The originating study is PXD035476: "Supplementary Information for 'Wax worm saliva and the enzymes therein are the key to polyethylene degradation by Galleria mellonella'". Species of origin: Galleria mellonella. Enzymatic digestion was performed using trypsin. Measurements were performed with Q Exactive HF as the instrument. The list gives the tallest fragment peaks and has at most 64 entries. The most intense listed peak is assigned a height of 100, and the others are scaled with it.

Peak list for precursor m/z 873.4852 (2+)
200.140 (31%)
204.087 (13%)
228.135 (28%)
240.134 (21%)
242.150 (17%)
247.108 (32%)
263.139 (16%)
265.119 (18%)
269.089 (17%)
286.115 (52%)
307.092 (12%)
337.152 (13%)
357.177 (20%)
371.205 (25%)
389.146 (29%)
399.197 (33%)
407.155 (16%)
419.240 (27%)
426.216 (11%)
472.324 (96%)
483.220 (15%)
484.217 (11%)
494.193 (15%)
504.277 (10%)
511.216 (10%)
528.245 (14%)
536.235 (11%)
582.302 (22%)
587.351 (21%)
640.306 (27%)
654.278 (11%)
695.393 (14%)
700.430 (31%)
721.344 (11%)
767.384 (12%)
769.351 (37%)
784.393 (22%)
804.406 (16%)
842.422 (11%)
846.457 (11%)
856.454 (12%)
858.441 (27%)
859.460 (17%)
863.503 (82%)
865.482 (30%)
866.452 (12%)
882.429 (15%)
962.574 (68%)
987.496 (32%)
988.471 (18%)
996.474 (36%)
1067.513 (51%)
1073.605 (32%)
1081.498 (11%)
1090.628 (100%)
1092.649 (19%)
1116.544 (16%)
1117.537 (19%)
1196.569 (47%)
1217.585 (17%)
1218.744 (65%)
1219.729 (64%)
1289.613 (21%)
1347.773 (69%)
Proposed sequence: GNNLEKQVYLDALLR
Chance of being right: 0.99
Monoisotopic mass: 1744.9472 Da; Precursor mass error: +5.0 ppm; Intensity explained: 49%; Bond coverage: 9 of 14; Protein match: Apolipophorin isoform X1 (LOC113521068, A0A6J1X726); Location: 343-357; Precursor neutral mass: 1744.956 Da
Explained peaks:
| m/z | ion |
|---|---|
| 1090.628 | y9 |
| 472.324 | y4 |
| 863.503 | y7 |
| 1347.773 | y11 |
| 962.574 | y8 |
| 1218.744 | y10 |
| 286.115 | b3 |
| 399.197 | b4 |
| 1073.605 | y9-17 |
| 700.430 | y6 |
| 200.140 | int. NL-28 |
| 228.135 | int. NL |
| 371.205 | a4 |
| 784.393 | b7 |
| 587.351 | y5 |
| 357.177 | int. NLE |
| 269.089 | b3-17 |
| 263.139 | int. VY |
| 528.245 | b5 |
| 866.452 | b8-17 |
| 846.457 | y7-17 |
| 511.216 | b5-17 |